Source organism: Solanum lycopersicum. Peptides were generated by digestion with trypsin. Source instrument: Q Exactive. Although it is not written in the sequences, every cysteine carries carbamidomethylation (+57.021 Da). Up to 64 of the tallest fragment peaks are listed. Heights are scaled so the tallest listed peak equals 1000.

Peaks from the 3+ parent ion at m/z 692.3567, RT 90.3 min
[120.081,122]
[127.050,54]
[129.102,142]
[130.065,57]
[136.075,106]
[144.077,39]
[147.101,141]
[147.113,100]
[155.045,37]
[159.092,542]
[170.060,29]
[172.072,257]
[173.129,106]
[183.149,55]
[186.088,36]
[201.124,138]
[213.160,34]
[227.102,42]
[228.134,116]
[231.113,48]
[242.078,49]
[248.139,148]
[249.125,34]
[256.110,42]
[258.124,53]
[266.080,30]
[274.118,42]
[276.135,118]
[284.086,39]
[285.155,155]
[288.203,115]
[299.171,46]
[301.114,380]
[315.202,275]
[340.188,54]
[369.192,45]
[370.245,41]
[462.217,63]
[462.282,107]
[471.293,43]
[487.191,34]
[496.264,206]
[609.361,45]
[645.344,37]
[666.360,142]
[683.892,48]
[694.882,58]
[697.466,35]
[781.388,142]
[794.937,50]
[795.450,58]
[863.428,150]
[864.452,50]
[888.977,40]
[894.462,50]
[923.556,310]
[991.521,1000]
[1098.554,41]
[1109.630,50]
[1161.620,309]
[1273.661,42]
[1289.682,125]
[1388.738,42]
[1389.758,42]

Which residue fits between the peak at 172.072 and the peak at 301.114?
The gap amounts to 129.042; the matching residue is glutamate (E) at residue mass 129.043.

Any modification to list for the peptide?
No, there is none to report.

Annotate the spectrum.
147.113 = y1; 666.360 = y5; 781.388 = y6; 894.462 = y7; 991.521 = y8; 496.264 = y8++; 1161.620 = y10; 1289.682 = y11; 645.344 = y11++; 1388.738 = y12; 694.882 = y12++; 794.937 = y14++; 172.072 = b2; 301.114 = b3; 487.191 = b4; 129.102 = y1-H2O; 155.045 = b2-NH3; 284.086 = b3-NH3; 144.077 = a2; 173.129 = internal-SI-CO; 186.088 = internal-QG; 201.124 = internal-SI; 213.160 = internal-IV; 228.134 = internal-VQ; 256.110 = internal-WS-H2O; 274.118 = internal-WS; 285.155 = internal-VQG; 299.171 = internal-QGL; 120.081 = immonium F; 159.092 = immonium W

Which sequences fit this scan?
1. NGEWSIVQGLPIDEFSRK [secure, 99%]
Likely co-fragmented peptide: QFWPELIGVPAK, charge 2, m/z 692.89; its peaks: 276.135 = b2; 315.202 = y3; 471.293 = y5; 923.556 = y9; 1109.630 = y10